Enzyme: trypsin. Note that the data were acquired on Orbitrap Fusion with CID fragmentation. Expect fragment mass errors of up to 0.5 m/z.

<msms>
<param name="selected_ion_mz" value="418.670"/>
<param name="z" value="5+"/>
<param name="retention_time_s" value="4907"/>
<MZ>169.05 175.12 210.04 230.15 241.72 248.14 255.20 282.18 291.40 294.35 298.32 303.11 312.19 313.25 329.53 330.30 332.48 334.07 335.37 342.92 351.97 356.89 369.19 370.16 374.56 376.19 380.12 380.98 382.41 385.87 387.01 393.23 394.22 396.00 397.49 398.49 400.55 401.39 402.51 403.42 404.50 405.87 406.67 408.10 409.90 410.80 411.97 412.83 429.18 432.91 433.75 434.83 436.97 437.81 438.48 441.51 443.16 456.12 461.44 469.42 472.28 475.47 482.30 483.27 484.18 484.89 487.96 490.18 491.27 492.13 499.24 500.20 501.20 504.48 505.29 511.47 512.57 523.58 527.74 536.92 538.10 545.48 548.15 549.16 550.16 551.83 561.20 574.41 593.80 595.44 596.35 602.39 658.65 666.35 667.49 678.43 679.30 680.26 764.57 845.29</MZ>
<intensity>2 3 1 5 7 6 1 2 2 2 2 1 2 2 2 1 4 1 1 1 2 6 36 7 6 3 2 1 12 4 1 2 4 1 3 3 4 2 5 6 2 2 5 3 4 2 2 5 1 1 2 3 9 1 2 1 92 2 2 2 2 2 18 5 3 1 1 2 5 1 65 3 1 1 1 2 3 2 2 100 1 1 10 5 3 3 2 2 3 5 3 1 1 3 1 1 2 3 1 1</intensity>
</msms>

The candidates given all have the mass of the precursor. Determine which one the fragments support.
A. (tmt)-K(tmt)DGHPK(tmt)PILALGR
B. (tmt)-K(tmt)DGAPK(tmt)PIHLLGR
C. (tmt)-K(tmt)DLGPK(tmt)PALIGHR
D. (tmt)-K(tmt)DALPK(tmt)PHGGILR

C, (tmt)-K(tmt)DLGPK(tmt)PALIGHR. Compare the matched b and y ions: 10 for A, 13 for B, 26 for C and 12 for D.

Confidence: 0.99
Peak annotations:
| m/z | ion |
|---|---|
| 175.12 | y1+ |
| 312.19 | y2+ |
| 369.19 | y3+ |
| 482.30 | y4+ |
| 595.44 | y5+ |
| 666.35 | y6+ |
| 382.41 | y7++ |
| 436.97 | b4++ |
| 443.16 | b6+++ |
| 499.24 | b8+++ |
| 536.92 | b9+++ |
| 370.16 | y3+ 13C |
| 483.27 | y4+ 13C |
| 667.49 | y6+ 13C |